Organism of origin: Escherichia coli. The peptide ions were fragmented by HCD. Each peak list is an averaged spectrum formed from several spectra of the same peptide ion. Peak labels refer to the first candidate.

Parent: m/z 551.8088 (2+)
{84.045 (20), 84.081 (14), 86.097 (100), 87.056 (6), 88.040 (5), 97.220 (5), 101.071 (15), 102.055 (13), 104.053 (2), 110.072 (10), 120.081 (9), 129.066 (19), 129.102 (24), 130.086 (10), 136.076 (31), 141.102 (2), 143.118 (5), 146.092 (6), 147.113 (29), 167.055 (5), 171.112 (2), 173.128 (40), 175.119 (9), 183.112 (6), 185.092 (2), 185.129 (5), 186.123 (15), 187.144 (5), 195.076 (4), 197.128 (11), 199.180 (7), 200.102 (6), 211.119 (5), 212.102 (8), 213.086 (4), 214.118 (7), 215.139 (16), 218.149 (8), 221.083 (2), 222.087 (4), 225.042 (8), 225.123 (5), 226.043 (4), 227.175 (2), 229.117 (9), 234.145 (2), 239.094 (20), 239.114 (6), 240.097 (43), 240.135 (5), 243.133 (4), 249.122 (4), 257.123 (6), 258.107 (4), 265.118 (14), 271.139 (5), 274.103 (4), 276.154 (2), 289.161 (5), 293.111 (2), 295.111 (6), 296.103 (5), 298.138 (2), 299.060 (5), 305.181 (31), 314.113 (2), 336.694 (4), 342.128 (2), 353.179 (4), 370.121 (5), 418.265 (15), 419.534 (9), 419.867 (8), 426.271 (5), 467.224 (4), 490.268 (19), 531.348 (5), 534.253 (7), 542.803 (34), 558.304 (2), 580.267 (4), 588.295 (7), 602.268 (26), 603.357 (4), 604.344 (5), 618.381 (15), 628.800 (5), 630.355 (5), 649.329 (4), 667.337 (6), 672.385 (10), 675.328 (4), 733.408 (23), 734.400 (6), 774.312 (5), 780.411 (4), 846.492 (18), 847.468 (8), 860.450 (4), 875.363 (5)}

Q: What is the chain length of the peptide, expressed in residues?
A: Peptide length = 10 residues.

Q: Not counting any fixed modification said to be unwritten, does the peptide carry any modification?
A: None.

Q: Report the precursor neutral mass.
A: 1101.603 Da, obtained as 2 × (m/z − 1.00728).

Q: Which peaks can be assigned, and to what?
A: 147.113 (y1 +K); 218.149 (y2 +A); 305.181 (y3 +S); 418.265 (y4 +I); 531.348 (y5 +I); 618.381 (y6 +S); 733.408 (y7 +D); 846.492 (y8 +L); 257.123 (b2 +QQ); 129.102 (y1-H2O); 130.086 (y1-NH3); 239.114 (b2-H2O); 240.097 (b2-NH3); 353.179 (b3-NH3); 467.224 (b4-H2O); 667.337 (b6-H2O); 101.071 (a1); 542.803 (parent-H2O^2); 84.045 (immonium Q-NH3); 84.081 (immonium K-NH3); 86.097 (immonium L/I); 88.040 (immonium D); 734.400 (y7 13C)

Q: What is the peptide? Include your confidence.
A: QQLDSIISAK
Estimated probability: 99%

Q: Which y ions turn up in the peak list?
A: y1, y2, y3, y4, y5, y6, y7 and y8.

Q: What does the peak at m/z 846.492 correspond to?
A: The annotation at m/z 846.492 is y8, which stands for the last 8 residues (LDSIISAK), charge 1+.

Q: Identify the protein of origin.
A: Inner membrane lipoprotein DcrB (dcrB, P0AEE1), residues 130 to 139.